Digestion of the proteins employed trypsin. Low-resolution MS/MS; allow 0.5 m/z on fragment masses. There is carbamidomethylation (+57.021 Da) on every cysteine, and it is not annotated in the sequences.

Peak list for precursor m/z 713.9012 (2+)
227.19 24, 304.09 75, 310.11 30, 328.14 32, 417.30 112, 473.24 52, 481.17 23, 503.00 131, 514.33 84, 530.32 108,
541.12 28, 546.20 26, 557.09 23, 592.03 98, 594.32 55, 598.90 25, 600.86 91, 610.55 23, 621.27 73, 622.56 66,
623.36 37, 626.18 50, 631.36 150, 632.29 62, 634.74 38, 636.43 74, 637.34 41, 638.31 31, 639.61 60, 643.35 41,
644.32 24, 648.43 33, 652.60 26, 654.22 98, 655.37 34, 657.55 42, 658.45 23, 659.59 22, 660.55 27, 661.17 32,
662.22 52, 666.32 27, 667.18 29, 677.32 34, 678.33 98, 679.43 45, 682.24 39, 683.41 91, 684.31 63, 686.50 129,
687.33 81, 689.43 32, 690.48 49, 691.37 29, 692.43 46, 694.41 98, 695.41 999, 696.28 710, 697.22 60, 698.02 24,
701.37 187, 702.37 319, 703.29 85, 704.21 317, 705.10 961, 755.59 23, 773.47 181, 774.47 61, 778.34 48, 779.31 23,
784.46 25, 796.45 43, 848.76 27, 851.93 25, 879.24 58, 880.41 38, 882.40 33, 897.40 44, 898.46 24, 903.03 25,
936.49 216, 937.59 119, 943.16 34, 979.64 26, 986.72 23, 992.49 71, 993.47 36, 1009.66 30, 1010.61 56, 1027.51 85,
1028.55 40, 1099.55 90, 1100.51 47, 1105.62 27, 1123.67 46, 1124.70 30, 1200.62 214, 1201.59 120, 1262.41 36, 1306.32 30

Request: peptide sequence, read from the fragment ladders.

Precursor m/z 713.9012, charge 2+, neutral mass 1425.788 Da.

y series, C-terminal end first, starting from the mass of water plus a proton (19.018):
y2 304.09: +285.07 = a mass that would fit E + R, or V + W
y3 417.30: +113.21 = L/I
y4 530.32: +113.02 = L/I
y5 631.36: +101.04 = T
y6 702.37: +71.01 = A
y7 773.47: +71.10 = A
y8 936.49: +163.02 = Y
y9 1099.55: +163.06 = Y
y10 1200.62: +101.07 = T
Step from the final y ion to the whole peptide (MH+): 226.18 = a mass that would fit E + P, or L/I + L/I

b ladder from the N-terminus, baseline proton = 1.007:
b2 227.19: +226.18 = a mass that would fit E + P, or L/I + L/I
b3 328.14: +100.95 = T
b5 654.22: +326.08 = possibly Y + Y
b7 796.45: +142.23 = possibly A + A
b8 897.40: +100.95 = T
b9 1010.61: +113.21 = L/I
b10 1123.67: +113.06 = L/I
Delta mass, final b ion to full peptide (MH+ minus water): 285.11 = a mass that would fit E + R, or V + W

That gives [gap 226.18]TYYAATLL[gap 285.07]; these steps do not settle the rest. Mass does not tell L from I, so L stands for either.

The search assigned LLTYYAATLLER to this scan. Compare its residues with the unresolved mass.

LL accounts for the 226.18 gap (calc. 226.168).
ER accounts for the 285.07 gap (calc. 285.144).
Total: 1425.787 Da calculated, 1425.788 Da from the precursor.

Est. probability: 0.99
Peak labels: b2 at 227.19; y2 at 304.09; b3-H2O at 310.11; b3 at 328.14; y3 at 417.30; b4-H2O at 473.24; y4 at 530.32; y10-H2O²⁺ at 592.03; y10²⁺ at 600.86; y5 at 631.36; y5 M+1 at 632.29; b5-H2O at 636.43; b5 at 654.22; b5 M+1 at 655.37; y6 at 702.37; y6 M+1 at 703.29; parent-H2O²⁺ at 705.10; y7 at 773.47; y7 M+1 at 774.47; b7-H2O at 778.34; b7-H2O M+1 at 779.31; b7 at 796.45; b8 at 897.40; b8 M+1 at 898.46; y8 at 936.49; y8 M+1 at 937.59; b9-H2O at 992.49; b9-H2O M+1 at 993.47; b9 at 1010.61; y9 at 1099.55; y9 M+1 at 1100.51; b10-H2O at 1105.62; b10 at 1123.67; b10 M+1 at 1124.70; y10 at 1200.62; y10 M+1 at 1201.59